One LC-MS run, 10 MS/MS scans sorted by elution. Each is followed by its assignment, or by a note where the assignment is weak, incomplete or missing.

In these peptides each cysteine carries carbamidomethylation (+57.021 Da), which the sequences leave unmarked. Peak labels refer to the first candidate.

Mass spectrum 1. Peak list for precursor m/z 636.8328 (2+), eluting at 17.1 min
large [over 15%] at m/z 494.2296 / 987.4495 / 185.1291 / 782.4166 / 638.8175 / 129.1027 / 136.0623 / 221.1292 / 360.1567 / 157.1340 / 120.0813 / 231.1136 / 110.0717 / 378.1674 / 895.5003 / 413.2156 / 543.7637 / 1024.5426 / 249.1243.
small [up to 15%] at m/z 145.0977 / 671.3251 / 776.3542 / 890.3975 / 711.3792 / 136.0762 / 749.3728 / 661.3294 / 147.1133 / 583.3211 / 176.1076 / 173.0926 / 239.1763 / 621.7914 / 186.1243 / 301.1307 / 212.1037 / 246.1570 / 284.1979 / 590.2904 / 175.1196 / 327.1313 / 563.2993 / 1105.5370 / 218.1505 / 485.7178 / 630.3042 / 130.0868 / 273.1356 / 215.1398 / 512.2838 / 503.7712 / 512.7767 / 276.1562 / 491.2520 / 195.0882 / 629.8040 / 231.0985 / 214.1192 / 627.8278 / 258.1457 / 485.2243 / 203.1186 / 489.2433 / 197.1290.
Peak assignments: 145.0977 = int. AT-CO; 157.1340 = a2; 173.0926 = int. AT; 175.1196 = y1; 185.1291 = b2; 197.1290 = int. VP; 212.1037 = int. PN; 246.1570 = y2; 284.1979 = b3; 327.1313 = int. PND; 485.2243 = y9-H2O(2+); 485.7178 = y9-NH3(2+); 489.2433 = y4; 494.2296 = y9(2+); 543.7637 = y10(2+); 590.2904 = y5; 661.3294 = y6; 776.3542 = y7; 890.3975 = y8; 987.4495 = y9
Ranking:
#1 IAVPNDATNEAR via the M+2 peak: probable
PTMs: none; Molecular formula: C52H87N17O20

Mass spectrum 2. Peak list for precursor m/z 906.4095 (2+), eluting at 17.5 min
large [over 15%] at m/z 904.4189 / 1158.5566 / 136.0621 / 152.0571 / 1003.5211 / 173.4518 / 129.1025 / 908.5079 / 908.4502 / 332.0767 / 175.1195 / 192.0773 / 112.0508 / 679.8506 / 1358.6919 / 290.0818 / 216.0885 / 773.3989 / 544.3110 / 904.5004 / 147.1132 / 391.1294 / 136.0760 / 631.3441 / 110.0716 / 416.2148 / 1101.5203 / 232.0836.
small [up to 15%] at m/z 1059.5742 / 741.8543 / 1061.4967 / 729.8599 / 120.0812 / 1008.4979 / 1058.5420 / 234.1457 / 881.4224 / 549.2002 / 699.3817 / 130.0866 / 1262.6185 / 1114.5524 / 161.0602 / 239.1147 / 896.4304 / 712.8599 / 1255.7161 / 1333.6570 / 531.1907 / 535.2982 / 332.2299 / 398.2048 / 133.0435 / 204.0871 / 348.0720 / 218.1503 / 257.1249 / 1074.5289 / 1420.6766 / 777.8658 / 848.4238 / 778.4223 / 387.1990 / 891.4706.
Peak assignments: 120.0812 = F immonium; 129.1025 = y1-H2O; 130.0866 = y1-NH3; 133.0435 = a1; 147.1132 = y1; 290.0818 = b2; 332.2299 = y3; 391.1294 = b3; 531.1907 = b5-H2O; 544.3110 = y5; 549.2002 = b5; 631.3441 = y6; 778.4223 = y7; 1003.5211 = y9; 1114.5524 = y10-NH3; 1262.6185 = y11; 1333.6570 = y12; 1420.6766 = y13
Ranking:
#1 CETSAMQPQFSPDGKK via the M+1 peak: secure
PTMs: only the fixed ones; Molecular formula: C75H119N21O27S2

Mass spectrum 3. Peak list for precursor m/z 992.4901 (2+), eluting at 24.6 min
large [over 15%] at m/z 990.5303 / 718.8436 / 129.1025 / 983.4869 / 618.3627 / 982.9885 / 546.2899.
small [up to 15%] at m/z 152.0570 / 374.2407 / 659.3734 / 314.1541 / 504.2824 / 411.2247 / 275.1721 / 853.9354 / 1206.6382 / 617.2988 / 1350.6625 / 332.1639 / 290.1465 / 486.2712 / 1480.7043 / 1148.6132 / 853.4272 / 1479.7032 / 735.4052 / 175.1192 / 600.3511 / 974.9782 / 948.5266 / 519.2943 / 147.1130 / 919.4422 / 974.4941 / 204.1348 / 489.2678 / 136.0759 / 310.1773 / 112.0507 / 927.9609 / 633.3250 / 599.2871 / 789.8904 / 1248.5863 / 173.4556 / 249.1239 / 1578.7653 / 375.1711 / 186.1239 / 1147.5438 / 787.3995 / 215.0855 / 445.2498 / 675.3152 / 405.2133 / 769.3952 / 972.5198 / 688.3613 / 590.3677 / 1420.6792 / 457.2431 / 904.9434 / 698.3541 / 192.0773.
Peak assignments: 129.1025 = y1-H2O; 136.0759 = Y immonium; 147.1130 = y1; 249.1239 = a2; 310.1773 = y2; 405.2133 = b3; 411.2247 = y3; 486.2712 = b4-H2O; 504.2824 = b4; 633.3250 = b5; 735.4052 = y6; 789.8904 = y13(2+); 853.9354 = y14(2+); 948.5266 = y8; 982.9885 = precursor-H2O(2+); 983.4869 = precursor-NH3(2+); 1248.5863 = b10; 1350.6625 = y11; 1479.7032 = y12; 1480.7043 = y12+i; 1578.7653 = y13
Ranking:
#1 EFKVECNQGRPQVTYK via the M+1 peak: secure
PTMs: only the fixed ones; Molecular formula: C86H135N25O27S

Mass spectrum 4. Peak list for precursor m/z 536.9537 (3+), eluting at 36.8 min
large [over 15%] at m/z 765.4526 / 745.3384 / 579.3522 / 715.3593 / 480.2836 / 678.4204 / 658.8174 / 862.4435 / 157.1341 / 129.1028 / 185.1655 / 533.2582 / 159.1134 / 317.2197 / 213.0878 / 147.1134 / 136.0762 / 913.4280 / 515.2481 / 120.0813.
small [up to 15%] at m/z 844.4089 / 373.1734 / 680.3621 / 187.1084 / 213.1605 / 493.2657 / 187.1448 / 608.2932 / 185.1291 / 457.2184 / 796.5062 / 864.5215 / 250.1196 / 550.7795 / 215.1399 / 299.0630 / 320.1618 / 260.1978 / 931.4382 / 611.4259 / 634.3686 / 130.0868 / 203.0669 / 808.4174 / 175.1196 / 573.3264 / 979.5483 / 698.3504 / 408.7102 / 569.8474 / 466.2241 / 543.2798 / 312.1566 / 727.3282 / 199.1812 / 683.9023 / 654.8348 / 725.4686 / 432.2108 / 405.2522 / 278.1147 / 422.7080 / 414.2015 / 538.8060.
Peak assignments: 120.0813 = F immonium; 129.1028 = y1-H2O; 130.0868 = y1-NH3; 147.1134 = y1; 159.1134 = y3(2+); 260.1978 = y2; 317.2197 = y3; 573.3264 = b5; 680.3621 = y6; 808.4174 = y7
Ranking:
#1 TKLETPEQFESGLK via the M+2 peak: uncertain

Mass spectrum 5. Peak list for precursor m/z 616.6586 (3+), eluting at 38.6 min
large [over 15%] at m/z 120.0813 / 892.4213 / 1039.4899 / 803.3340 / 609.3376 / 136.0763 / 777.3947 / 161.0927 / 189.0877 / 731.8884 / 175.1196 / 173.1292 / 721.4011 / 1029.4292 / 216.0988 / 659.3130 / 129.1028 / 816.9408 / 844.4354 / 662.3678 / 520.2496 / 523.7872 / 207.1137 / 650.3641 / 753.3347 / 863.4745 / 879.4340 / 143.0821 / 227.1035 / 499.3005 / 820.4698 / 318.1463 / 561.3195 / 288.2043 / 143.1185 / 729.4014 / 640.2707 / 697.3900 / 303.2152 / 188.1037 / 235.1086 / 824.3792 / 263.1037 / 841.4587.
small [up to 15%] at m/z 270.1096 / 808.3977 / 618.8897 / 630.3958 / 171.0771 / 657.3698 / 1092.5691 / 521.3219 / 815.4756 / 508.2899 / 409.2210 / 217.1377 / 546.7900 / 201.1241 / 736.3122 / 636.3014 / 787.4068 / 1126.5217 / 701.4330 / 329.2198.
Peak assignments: 120.0813 = F immonium; 175.1196 = y1; 188.1037 = a2; 216.0988 = b2; 270.1096 = int. PGD; 609.3376 = y12(2+); 659.3130 = y7; 731.8884 = y15(2+); 787.4068 = y8; 816.9408 = y17(2+)
Ranking:
#1 NTGIGSTIFAVKPGDGSAR: favoured

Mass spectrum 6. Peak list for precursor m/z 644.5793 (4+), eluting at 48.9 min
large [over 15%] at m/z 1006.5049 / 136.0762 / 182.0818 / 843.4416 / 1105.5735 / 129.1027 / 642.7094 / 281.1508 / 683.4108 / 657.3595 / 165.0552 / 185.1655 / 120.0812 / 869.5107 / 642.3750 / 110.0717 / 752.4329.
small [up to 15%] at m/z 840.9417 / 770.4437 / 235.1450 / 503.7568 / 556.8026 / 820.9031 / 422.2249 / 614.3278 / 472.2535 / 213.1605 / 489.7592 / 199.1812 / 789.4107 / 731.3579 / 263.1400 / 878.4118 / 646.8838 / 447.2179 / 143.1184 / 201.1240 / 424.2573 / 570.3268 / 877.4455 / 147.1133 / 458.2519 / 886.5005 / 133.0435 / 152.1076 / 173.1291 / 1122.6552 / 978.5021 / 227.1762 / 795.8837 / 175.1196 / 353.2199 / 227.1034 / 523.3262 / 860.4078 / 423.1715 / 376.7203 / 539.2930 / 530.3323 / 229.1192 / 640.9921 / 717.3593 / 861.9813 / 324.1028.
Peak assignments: 110.0717 = H immonium; 120.0812 = F immonium; 129.1027 = y1-H2O; 147.1133 = y1; 447.2179 = b7(2+); 472.2535 = y5; 556.8026 = y11(2+); 731.3579 = b12(2+); 840.9417 = y16(2+); 886.5005 = y9
Ranking:
#1 HKDFDIHGVQFHPESLLTPGGNK via the M+2 peak: uncertain

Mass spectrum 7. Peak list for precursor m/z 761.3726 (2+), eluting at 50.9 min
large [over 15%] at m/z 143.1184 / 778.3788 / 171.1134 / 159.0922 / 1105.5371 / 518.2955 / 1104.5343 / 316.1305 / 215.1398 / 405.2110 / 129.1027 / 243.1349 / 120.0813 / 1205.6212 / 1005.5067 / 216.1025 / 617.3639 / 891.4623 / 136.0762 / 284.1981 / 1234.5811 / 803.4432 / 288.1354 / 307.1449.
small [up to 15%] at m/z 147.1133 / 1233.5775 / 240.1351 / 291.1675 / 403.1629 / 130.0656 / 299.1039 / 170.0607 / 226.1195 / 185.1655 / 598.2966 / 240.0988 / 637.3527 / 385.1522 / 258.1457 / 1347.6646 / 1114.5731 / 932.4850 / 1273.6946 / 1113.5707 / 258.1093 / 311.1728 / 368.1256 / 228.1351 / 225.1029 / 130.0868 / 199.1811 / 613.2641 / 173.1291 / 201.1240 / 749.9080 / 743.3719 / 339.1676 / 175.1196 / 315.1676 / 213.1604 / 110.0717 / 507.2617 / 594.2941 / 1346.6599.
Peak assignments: 129.1027 = y1-H2O; 130.0868 = y1-NH3; 147.1133 = y1; 159.0922 = W immonium; 288.1354 = a2; 307.1449 = y2; 315.1676 = int. SLN; 316.1305 = b2; 385.1522 = b3-H2O; 403.1629 = b3; 507.2617 = y4; 594.2941 = y5; 613.2641 = b5-NH3; 743.3719 = b6; 778.3788 = y7; 891.4623 = y8; 1005.5067 = y9; 1205.6212 = y11
Ranking:
#1 WESLNLPSSSLCK via the M+1 peak: secure
PTMs: only the fixed ones; Molecular formula: C66H105N17O22S

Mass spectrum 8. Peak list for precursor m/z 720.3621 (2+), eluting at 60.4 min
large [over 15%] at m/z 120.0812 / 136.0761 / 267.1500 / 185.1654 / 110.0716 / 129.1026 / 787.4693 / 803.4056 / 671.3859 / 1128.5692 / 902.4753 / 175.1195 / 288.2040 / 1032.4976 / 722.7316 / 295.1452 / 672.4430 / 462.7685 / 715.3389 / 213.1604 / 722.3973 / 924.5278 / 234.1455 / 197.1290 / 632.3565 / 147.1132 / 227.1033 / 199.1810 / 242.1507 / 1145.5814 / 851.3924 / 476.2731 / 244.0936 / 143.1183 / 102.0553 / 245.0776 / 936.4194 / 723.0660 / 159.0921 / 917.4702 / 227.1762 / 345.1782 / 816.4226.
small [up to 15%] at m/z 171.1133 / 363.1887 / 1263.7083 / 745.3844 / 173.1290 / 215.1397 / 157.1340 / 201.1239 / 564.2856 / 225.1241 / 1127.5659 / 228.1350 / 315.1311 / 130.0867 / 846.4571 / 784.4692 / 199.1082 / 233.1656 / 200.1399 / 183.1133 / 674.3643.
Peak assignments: 102.0553 = E immonium; 120.0812 = F immonium; 175.1195 = y1; 267.1500 = a2; 288.2040 = y2; 295.1452 = b2; 564.2856 = y10-H2O(2+); 745.3844 = y6; 816.4226 = y7; 917.4702 = y8; 1032.4976 = y9; 1127.5659 = y10-H2O; 1145.5814 = y10
Ranking:
#1 FFIDTANVEDIR: favoured
#2 FFIDTANVDEIR: outside chance

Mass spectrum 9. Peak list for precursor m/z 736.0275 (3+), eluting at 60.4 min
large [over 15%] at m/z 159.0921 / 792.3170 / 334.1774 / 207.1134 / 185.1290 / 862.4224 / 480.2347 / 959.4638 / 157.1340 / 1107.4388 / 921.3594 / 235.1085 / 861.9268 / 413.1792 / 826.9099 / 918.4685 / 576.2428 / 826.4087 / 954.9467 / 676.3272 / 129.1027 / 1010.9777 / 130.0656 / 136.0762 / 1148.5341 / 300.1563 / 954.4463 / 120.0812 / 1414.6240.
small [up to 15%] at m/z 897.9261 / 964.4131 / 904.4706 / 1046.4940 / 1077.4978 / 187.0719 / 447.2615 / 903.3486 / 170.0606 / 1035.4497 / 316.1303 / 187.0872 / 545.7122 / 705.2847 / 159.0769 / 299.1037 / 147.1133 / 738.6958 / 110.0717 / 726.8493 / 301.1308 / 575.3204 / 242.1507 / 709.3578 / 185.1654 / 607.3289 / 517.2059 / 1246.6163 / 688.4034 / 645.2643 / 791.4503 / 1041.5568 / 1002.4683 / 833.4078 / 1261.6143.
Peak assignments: 120.0812 = F immonium; 129.1027 = y1-H2O; 147.1133 = y1; 157.1340 = a2; 159.0921 = W immonium; 185.1290 = b2; 480.2347 = y8(2+); 676.3272 = y6; 791.4503 = b7; 959.4638 = y8; 1002.4683 = y17-NH3(2+); 1010.9777 = y17(2+); 1046.4940 = y18(2+); 1246.6163 = b11; 1414.6240 = y12
Ranking:
#1 IALSMKFPEDNPWNNATEK via the M+1 peak: probable
PTMs: none; Molecular formula: C98H149N25O31S

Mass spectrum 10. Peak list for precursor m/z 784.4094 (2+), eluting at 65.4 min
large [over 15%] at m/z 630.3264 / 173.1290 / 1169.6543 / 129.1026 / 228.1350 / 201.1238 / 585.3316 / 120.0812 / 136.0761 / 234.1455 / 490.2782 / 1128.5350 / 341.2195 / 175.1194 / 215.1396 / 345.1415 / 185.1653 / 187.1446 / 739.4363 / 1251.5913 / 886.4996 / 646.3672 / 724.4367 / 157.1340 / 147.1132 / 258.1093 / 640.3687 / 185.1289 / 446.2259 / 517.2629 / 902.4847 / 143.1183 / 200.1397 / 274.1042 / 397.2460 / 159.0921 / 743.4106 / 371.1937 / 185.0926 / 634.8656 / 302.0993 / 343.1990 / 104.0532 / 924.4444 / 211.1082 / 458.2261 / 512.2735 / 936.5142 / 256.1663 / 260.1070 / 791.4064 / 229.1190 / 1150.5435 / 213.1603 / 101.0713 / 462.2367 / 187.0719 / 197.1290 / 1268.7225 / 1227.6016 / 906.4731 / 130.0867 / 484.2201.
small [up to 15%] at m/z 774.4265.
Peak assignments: 129.1026 = y1-H2O; 130.0867 = y1-NH3; 136.0761 = Y immonium; 147.1132 = y1; 159.0921 = W immonium; 173.1290 = a2; 201.1238 = b2; 397.2460 = b4-H2O; 462.2367 = y3; 484.2201 = int. PAWE; 512.2735 = b5-H2O; 630.3264 = y5; 743.4106 = y6; 906.4731 = y7; 1150.5435 = y9; 1251.5913 = y10
Ranking:
#1 SLITDEYLPAWEK via the M+3 peak: probable
PTMs: none; Molecular formula: C73H109N15O23

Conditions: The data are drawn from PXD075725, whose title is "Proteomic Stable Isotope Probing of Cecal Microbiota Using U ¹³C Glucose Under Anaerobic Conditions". Sample conditions: organism: mouse cecal microbiota; treatment: 100% U-13C glucose labelling; medium: deoxygenated M9 medium with 0.3 g/L sodium thioglycolate; setting: anaerobic incubation. The peptides come from proteins digested with trypsin. Acquired on Orbitrap Fusion Lumos with HCD.